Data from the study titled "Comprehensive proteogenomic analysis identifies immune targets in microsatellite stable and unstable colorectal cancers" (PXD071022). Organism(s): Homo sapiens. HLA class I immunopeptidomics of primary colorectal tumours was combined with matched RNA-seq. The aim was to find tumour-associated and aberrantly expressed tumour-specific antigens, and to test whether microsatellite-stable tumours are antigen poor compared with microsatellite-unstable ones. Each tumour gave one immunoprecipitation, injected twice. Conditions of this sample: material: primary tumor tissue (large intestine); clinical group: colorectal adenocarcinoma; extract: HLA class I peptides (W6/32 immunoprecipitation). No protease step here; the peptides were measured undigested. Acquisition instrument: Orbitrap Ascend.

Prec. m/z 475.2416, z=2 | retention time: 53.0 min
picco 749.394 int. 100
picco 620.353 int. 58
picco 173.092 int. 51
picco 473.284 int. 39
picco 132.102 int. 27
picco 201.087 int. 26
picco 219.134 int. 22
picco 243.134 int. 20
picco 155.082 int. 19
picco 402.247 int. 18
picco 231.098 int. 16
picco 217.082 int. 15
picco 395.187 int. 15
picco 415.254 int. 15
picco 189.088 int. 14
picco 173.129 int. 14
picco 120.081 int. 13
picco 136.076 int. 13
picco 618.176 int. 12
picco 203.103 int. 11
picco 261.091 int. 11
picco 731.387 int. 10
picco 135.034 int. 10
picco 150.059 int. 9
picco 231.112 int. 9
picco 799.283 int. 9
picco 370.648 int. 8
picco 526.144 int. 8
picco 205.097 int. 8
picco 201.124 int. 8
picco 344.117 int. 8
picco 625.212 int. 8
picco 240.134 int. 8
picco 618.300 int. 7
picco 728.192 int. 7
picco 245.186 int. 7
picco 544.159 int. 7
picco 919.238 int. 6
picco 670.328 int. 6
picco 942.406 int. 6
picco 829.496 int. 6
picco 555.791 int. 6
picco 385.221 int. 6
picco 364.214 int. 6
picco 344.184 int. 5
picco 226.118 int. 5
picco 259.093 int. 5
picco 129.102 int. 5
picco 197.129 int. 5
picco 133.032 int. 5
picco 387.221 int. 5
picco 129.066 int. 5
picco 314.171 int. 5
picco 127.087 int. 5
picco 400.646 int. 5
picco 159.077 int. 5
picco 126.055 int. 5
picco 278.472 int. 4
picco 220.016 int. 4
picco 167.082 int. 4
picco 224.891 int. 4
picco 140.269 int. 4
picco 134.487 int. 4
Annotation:
132.102	y1
402.247	y3
473.284	y4
620.353	y5
749.394	y6
201.087	b2
385.221	y3-NH3
731.387	y6-H2O
173.092	a2
231.098	int(EE-CO)
259.093	int(EE)
120.081	imm F
Potential peptides:
1. AEEFANRL	almost certain
Molecular formula: C41H64N12O14
Precursor mass error: +2.3 ppm
Share of listed intensity explained: 47%
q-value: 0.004
Source protein: NADPH--cytochrome P450 reductase (POR, P16435)
Residues: 91-98
Stretches of unproven order: A1-E2, N6-R7